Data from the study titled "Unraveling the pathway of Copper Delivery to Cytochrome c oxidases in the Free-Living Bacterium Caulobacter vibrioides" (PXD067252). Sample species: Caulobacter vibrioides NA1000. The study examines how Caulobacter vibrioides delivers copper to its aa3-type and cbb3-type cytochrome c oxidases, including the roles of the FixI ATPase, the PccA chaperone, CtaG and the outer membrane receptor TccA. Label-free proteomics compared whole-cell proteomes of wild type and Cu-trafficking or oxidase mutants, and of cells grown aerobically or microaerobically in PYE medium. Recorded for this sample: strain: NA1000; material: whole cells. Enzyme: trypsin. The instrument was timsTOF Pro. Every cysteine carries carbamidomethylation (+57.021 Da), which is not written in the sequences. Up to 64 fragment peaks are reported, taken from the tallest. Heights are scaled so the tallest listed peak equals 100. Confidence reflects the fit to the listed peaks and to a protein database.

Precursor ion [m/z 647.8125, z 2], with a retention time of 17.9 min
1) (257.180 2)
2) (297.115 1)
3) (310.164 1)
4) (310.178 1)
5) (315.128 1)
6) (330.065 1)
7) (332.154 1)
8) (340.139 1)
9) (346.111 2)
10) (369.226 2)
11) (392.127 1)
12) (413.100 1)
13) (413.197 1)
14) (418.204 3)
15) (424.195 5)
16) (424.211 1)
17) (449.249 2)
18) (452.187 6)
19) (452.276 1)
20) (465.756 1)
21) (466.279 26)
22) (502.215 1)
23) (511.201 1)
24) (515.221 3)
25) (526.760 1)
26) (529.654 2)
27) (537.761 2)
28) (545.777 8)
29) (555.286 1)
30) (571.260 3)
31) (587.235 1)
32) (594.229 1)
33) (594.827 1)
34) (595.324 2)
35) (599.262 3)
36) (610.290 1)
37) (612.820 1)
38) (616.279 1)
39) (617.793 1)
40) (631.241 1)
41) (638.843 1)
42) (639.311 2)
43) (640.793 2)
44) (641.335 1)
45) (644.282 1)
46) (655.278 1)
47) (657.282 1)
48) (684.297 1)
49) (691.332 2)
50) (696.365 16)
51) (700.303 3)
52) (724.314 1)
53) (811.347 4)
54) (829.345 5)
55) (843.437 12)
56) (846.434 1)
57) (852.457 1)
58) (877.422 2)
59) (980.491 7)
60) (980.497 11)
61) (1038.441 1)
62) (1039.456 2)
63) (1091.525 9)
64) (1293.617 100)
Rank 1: ADQHFTEPPPR 99%
Modifications: none; Molecular formula: C57H83N17O18; Calculated mass: 1293.6102 Da; Share of listed intensity explained: 42%; Cleavages seen: 6 of 10; From protein: DNA topoisomerase 1 (topA, A0A0H3CA12); Organism: Caulobacter vibrioides; Observed mass: 1293.610 Da; Residues the ladder does not order: A1-Q3, P9-R11
Explained peaks: 297.115 -> b3-H2O | 315.128 -> b3 | 369.226 -> y3 | 413.197 -> internal QHF | 424.195 -> a4 | 449.249 -> y4-NH3 | 452.187 -> b4 | 466.279 -> y4 | 545.777 -> y9-H2O++ | 571.260 -> a5 | 595.324 -> y5 | 599.262 -> b5 | 639.311 -> precursor-NH3++ | 696.365 -> y6 | 700.303 -> b6 | 811.347 -> b7-H2O | 829.345 -> b7 | 843.437 -> y7 | 980.497 -> y8 | 1091.525 -> y9-NH3